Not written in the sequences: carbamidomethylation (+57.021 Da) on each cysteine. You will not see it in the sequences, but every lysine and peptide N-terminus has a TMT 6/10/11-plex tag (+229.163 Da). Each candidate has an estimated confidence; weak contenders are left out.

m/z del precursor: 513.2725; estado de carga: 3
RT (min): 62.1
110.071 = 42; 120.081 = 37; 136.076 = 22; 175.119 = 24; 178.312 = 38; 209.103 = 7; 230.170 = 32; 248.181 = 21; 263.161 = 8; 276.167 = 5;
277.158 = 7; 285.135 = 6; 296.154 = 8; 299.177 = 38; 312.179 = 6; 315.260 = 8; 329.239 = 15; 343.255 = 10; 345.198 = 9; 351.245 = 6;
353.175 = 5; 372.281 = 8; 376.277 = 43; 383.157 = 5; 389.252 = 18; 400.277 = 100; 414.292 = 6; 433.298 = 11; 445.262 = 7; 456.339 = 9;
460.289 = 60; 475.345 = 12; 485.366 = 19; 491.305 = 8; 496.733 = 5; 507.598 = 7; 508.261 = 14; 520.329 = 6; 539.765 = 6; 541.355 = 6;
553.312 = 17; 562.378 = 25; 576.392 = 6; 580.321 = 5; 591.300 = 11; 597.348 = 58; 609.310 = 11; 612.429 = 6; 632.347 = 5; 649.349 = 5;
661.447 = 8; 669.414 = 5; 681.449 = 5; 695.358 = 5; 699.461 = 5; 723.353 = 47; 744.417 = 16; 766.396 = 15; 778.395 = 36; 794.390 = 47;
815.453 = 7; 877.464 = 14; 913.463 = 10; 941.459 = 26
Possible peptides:
* N(deam)YTNAFHALTR: 99%
Modifications: deamidation on N1
Formula: C66[13C]4H105N18[15N]O20
Precursor error: +4.5 ppm
Intensity explained: 53%
Bond coverage: 10 of 10
Observed mass: 1536.796 Da
Ion assignments: 175.12 (y1), 276.17 (y2), 389.25 (y3), 460.29 (y4), 597.35 (y5), 299.18 (y5²⁺), 744.42 (y6), 815.45 (y7), 345.20 (b1), 508.26 (b2), 609.31 (b3), 723.35 (b4), 794.39 (b5), 941.46 (b6), 539.77 (b7²⁺), 580.32 (y5-NH3), 591.30 (b3-H2O), 695.36 (a4), 766.40 (a5), 913.46 (a6), 507.60 (p-NH3³⁺), 209.10 (int. HA), 285.14 (int. FH), 110.07 (imm H), 120.08 (imm F), 136.08 (imm Y), 230.17 (intact tag)

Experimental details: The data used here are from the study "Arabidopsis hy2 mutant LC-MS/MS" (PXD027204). Sample from Arabidopsis thaliana. The sample: strain: Col-4; material: seedlings; genotype: wild type; medium: half-strength Murashige and Skoog, 1% sucrose, agar; fraction: 5. Digestion enzyme: trypsin. The fragmentation method was HCD, and the measurements were made on Orbitrap Fusion Lumos.